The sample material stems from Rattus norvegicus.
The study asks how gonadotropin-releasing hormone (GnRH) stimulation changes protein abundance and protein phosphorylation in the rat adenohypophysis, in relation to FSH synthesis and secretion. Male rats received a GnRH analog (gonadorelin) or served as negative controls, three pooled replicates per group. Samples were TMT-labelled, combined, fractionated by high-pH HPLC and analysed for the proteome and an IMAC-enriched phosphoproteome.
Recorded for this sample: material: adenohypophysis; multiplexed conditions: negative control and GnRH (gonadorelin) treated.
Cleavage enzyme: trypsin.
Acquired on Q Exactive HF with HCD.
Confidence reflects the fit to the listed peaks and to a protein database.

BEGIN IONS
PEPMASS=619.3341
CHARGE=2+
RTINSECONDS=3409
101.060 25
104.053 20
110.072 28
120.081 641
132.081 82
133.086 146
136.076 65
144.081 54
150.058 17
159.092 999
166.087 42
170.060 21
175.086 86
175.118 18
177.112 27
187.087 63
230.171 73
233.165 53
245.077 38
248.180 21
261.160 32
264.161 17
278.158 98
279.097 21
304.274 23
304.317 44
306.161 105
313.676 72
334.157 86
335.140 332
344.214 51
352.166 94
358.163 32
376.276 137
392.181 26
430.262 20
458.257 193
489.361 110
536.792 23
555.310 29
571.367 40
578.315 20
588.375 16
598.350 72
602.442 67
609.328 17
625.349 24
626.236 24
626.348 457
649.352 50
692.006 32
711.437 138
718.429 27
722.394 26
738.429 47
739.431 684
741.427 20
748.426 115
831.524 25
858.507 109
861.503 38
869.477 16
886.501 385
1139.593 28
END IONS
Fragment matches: {"y1": 166.087, "y2": 352.166, "b1": 344.214, "b2": 458.257, "b3": 555.310, "b4": 626.348, "b5": 739.431, "b6": 886.501, "y2-H2O": 334.157, "b6-NH3": 869.477, "a2": 430.262, "a4": 598.350, "a5": 711.437, "a6": 858.507, "int LF-CO": 233.165, "int LF": 261.160, "Imm-F": 120.081, "Imm-W": 159.092, "intact tag": 230.171}
ID: [TMT6plex]-NNPALFWF - very strong
PTMs: a TMT 6/10/11-plex tag on the N-terminus; Elemental formula: C59[13C]4H85N12[15N]O13; Monoisotopic mass: 1236.6494 Da; Bond coverage: 7 of 7; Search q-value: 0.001; Protein match: Inositol 1,4,5-trisphosphate-gated calcium channel ITPR2 (Itpr2, P29995); Residues: 2215-2222; Organism: Rattus norvegicus; Observed mass: 1236.654 Da; Peptide ends: one end was not made by the enzyme